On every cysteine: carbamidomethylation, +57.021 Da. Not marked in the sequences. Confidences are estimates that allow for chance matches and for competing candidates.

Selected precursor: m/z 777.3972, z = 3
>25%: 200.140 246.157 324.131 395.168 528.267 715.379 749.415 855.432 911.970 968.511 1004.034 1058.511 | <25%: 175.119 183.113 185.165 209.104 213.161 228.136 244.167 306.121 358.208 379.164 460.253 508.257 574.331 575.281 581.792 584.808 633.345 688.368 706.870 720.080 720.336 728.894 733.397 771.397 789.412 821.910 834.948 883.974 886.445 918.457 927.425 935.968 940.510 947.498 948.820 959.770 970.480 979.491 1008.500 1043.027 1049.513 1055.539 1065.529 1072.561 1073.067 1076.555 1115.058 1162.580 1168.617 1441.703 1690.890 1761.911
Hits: {"DAHALIYRDLPFETLDVDAR": "confident, 99%"}
Modifications: none
Elemental formula: C104H160N28O33
Calculated mass: 2329.1703 Da
Matched intensity: 71%
Backbone bonds with an ion: 16 of 19
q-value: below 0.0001
Neutral mass: 2329.170 Da
Order taken from the database: D1-A2, Y7-R8, V17-D18
Peak labels: y1 = 175.119, internal-AH = 209.104, y2 = 246.157, b3-H2O = 306.121, b3 = 324.131, b4 = 395.168, y4 = 460.253, b5 = 508.257, b9²⁺ = 528.267, y5 = 575.281, y10²⁺ = 581.792, b10²⁺ = 584.808, b11²⁺ = 633.345, y6 = 688.368, b12²⁺ = 706.870, y18³⁺ = 715.379, b13²⁺ = 771.397, y7 = 789.412, b14²⁺ = 821.910, y14²⁺ = 855.432, y15²⁺ = 911.970, y8 = 918.457, b16²⁺ = 935.968, b8 = 940.510, y16²⁺ = 968.511, y17²⁺ = 1004.034, b18²⁺ = 1043.027, b9 = 1055.539, y9 = 1065.529, y18²⁺ = 1072.561, y18²⁺ M+1 = 1073.067, y10 = 1162.580, b10 = 1168.617

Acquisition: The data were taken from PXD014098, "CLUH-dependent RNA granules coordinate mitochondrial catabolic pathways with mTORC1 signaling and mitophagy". The analysed material came from Mus musculus. Protease: trypsin. Recorded with HCD fragmentation (instrument: Q Exactive).